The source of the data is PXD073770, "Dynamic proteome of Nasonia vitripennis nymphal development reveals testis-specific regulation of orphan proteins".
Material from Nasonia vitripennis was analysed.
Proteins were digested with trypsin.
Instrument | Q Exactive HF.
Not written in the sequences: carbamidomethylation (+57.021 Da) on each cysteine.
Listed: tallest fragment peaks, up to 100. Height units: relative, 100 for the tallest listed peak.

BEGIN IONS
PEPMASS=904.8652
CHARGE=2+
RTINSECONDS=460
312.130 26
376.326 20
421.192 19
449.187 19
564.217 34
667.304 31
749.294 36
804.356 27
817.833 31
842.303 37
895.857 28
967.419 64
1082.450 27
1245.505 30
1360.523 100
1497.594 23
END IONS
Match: SSHHDYDYHGSSSSSR
Assignment confidence: confident, 99%
Modifications: none; Molecular formula: C73H101N25O30; Mass error: +0.7 ppm; Backbone bonds with an ion: 8 of 15; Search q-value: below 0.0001; Residues the ladder does not order: G10-R16
Ions assigned: 312.130 = b3, 421.192 = a4, 449.187 = b4, 564.217 = b5, 667.304 = y7, 749.294 = y13^2, 804.356 = y8, 817.833 = y14^2, 842.303 = b7, 895.857 = precursor-H2O^2, 967.419 = y9, 1082.450 = y10, 1245.505 = y11, 1360.523 = y12, 1497.594 = y13